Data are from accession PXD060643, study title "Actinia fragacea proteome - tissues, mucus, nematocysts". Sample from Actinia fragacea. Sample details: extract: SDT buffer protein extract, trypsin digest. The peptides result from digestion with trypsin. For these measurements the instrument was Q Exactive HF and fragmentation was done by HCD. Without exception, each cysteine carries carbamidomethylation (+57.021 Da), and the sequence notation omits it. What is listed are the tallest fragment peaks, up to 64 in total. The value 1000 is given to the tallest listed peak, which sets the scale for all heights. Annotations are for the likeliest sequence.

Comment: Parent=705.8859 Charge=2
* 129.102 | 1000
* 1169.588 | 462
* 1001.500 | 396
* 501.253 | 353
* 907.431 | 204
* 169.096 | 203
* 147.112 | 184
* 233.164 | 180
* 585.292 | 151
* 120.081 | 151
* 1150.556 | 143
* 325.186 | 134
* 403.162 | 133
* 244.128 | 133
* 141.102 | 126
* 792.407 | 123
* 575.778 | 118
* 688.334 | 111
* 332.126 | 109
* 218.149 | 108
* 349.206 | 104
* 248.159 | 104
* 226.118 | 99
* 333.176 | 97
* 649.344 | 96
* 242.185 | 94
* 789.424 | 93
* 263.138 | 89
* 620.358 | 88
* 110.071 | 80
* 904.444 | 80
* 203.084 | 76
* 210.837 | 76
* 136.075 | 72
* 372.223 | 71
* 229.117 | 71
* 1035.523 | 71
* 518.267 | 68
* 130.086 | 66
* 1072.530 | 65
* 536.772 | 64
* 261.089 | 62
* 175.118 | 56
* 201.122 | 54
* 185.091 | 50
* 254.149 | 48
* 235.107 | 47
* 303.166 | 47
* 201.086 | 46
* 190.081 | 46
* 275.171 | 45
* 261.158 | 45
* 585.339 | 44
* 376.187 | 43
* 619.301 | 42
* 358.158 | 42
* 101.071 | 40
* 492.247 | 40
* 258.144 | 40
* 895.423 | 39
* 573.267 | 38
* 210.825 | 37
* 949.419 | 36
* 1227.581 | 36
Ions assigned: immonium Q 101.071, immonium F 120.081, y(1)-H2O 129.102, y(1)-NH3 130.086, y(1) 147.112, b(2) 242.185, internal GPV 254.149, y(2)-NH3 258.144, y(2) 275.171, internal PVQ 325.186, y(10)-H2O++ 492.247, y(10)++ 501.253, y(11)++ 536.772, y(12)++ 585.292, y(6) 585.339, y(13)++ 649.344, y(8) 789.424, y(9) 904.444, y(10) 1001.500, y(11) 1072.530, y(12) 1169.588
Leading candidate: IKPAPDGFGGPVQK
Certainty: 99%
Alternative assignments: -
Mods: none; Intensity explained: 50%; Bond coverage: 9 of 13; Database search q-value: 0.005; Protein match: Sushi, von Willebrand factor type A, EGF and pentraxin domain-containing protein 1-like (LOC116291852, A0A6P8HQJ9); Protein positions: 1042-1055; Residues the ladder does not order: G7-F8, G9-V12